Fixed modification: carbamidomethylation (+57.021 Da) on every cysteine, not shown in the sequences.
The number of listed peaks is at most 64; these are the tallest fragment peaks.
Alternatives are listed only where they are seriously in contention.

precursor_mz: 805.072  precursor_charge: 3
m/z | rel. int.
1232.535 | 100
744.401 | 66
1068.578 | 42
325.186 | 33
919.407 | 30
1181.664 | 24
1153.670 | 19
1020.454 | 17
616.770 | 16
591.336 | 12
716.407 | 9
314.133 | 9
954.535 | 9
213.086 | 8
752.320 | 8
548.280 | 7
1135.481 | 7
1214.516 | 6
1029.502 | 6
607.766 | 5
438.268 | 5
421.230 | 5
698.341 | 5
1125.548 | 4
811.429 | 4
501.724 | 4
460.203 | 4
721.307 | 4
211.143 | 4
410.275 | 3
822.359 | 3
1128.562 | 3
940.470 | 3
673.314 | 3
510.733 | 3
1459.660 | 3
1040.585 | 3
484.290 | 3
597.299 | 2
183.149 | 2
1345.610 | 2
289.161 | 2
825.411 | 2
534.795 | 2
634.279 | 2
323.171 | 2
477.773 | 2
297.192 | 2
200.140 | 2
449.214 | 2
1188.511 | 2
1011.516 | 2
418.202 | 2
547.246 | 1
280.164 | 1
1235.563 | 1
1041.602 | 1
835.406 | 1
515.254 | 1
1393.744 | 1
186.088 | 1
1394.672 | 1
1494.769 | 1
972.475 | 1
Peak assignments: 183.15 (int PL-CO), 211.14 (int PL), 213.09 (int PD), 289.16 (y2), 314.13 (int PDT), 323.17 (b5++), 325.19 (int PLN), 418.20 (y3), 421.23 (b7++), 438.27 (int PLNI), 449.21 (b3), 460.20 (y8++), 477.77 (b8++), 501.72 (y9-H2O++), 510.73 (y9++), 534.80 (b9++), 547.25 (y4), 548.28 (b4), 591.34 (b10++), 607.77 (y11-H2O++), 616.77 (y11++), 634.28 (y5), 673.31 (y12++), 716.41 (a6), 721.31 (y6), 744.40 (b6), 822.36 (y7), 835.41 (y15++), 919.41 (y8), 954.54 (b8), 1020.45 (y9), 1040.59 (a9), 1068.58 (b9), 1135.48 (y10), 1153.67 (a10), 1181.66 (b10), 1214.52 (y11-H2O), 1232.54 (y11), 1345.61 (y12), 1393.74 (b12), 1459.66 (y13)
Candidate: RYEVPVPLNIPDTPTSSEENR (prob. 99%)
Modified residues: none
Chemical formula: C104H165N29O37
Calculated monoisotopic mass: 2412.1921 Da
Matched intensity: 89%
Bond coverage: 17 of 20
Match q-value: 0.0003
Residues whose order the peaks leave open: R1-E3, N20-R21

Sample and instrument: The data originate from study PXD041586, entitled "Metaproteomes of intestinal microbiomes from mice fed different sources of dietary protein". Conditions of this sample: strain: C57BL/6J; material: feces; treatment: 20% casein protein diet. Proteolysis was carried out with trypsin. Mass spectrometer: Q Exactive HF. Fragmentation method: HCD.